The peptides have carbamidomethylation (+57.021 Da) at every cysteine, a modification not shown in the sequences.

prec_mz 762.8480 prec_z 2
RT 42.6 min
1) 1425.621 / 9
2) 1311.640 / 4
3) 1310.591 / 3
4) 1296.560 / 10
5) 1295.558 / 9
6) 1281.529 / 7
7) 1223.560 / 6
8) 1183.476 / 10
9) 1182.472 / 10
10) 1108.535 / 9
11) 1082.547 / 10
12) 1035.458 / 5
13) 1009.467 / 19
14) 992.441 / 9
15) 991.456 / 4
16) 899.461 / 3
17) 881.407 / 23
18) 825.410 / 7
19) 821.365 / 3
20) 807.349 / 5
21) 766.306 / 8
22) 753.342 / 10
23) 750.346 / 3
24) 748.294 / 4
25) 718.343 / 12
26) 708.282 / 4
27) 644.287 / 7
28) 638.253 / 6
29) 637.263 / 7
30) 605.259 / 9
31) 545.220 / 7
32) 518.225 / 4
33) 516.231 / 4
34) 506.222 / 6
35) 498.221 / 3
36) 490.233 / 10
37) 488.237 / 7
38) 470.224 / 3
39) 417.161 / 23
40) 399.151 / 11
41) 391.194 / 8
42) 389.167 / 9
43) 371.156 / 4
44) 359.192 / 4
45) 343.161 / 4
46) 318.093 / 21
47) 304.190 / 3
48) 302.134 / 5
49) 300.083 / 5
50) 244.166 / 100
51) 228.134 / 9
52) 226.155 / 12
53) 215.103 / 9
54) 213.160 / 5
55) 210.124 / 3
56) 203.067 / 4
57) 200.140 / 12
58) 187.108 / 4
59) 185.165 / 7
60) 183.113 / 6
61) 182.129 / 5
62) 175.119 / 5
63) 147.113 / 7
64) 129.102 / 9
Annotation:
  129.10 y1-18
  147.11 y1
  187.11 a2
  200.14 int. VQ-28
  203.07 int. N(+0.98)S
  215.10 b2
  226.16 y2-18
  228.13 int. VQ
  244.17 y2
  300.08 int. N(+0.98)SD-18
  302.13 b3
  318.09 int. N(+0.98)SD
  343.16 int. DVQ
  359.19 y3
  389.17 a4
  391.19 int. VQY
  399.15 b4-18
  417.16 b4
  488.24 a5
  490.23 y4
  498.22 b5-18
  506.22 int. DVQY
  516.23 b5
  605.26 y5
  644.29 b6
  718.34 y6
  807.35 b7
  881.41 y7
  991.46 y8-18
  992.44 y8-17
  1009.47 y8
  1035.46 b9
  1108.54 y9
  1223.56 y10
  1281.53 b11
  1310.59 y11
  1425.62 y12
Leading candidate: VN(+0.98)SDVQYLDMDPK (very high, 99%)
Mods: deamidation on N2
Error: +0.0 ppm
Intensity explained: 72%
Bonds covered: 12 of 12
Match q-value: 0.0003
Source protein: 3-amino-5-hydroxybenzoic acid synthase (slr1140, P73264)
Protein's organism: Synechocystis sp.
Residues whose order the peaks leave open: none

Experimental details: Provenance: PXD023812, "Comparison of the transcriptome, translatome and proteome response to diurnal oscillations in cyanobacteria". Material from Synechocystis sp. PCC 6803 substr. GT-I was analysed. Sample details: strain: PCC 6803 substrain GT-I; material: cells; medium: BG-11; setting: turbidostat photobioreactor, artificial day-night light regime, 7% CO2. Digestion was done with trypsin. Note that the data were acquired on Q Exactive HF with HCD fragmentation.